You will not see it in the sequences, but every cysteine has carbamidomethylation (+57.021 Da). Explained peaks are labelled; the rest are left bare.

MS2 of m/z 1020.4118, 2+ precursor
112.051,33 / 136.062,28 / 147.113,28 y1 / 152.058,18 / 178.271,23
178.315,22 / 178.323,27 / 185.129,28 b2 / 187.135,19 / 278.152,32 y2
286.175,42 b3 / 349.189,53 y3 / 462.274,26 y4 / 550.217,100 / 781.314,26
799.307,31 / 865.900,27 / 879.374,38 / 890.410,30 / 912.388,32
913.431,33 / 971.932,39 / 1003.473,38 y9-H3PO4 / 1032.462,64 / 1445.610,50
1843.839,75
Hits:
* LATLT(ph)DDELS(ph)DDEIAMK (very high, 98%)
PTMs: phosphorylation on T5 and phosphorylation on S10
Elemental formula: C78H132N18O39P2S
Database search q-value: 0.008
Protein: Lysine-specific histone demethylase 1 (A0A913YH46)
Location: 108-124
Organism: Exaiptasia diaphana
Precursor neutral mass: 2038.809 Da
Residues whose order the peaks leave open: L1-A2, L4-E13

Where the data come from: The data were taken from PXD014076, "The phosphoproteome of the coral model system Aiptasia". Sample origin: Exaiptasia diaphana. Sample conditions: material: whole anemones; extract: TiO2 phosphopeptide enrichment after high pH fractionation. The peptides come from proteins digested with trypsin. Fragments with a clear isotope pattern were recalculated as singly charged ions.